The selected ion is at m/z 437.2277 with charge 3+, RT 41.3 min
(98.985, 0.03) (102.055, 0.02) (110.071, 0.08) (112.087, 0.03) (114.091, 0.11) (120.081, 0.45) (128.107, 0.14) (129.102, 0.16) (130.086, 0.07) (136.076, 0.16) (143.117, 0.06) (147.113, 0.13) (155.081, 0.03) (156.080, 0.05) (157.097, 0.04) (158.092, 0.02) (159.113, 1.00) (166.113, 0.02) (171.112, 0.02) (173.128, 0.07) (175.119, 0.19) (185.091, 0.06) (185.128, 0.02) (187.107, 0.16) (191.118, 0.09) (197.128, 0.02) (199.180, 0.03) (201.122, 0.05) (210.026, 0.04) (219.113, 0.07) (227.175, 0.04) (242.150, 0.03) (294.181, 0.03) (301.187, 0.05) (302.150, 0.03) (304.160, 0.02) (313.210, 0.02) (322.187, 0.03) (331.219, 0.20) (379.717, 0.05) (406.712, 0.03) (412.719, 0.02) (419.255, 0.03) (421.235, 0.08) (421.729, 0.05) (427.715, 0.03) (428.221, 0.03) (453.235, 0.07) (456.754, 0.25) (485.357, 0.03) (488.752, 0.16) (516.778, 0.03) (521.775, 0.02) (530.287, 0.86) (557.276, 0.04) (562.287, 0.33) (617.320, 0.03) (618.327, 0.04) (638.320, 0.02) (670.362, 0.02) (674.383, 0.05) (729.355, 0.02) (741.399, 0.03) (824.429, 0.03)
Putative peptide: SVFAM(ox)ALQDRR - near certain, 99%
Modified residues: oxidation on M5
Calculated mass: 1308.6609 Da
Matched intensity: 67%
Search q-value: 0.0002
Order taken from the database: S1-V2, A6-D9
Peaks accounted for:
y1	175.119
y2	331.219
y2 2+	166.113
y6 2+	379.717
y7 2+	453.235
y8 2+	488.752
y9 2+	562.287
b2	187.107
y1-NH3	158.092
y2-H2O	313.210
y4-NH3	557.276
y5-NH3	670.362
y6-NH3	741.399
y7-CH4SO 2+	421.235
y8-CH4SO 2+	456.754
y9-CH4SO 2+	530.287
a2	159.113
internal-AL	185.128
internal-FA-CO	191.118
internal-FA	219.113
internal-LQ	242.150
immonium R-NH3	112.087
immonium F	120.081

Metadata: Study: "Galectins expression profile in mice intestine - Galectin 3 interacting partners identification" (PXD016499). The biological material was derived from Mus musculus. Conditions of this sample: strain: C57BL/6; material: jejunum enterocytes. The proteins had been digested by trypsin. The experiment used HCD for fragmentation.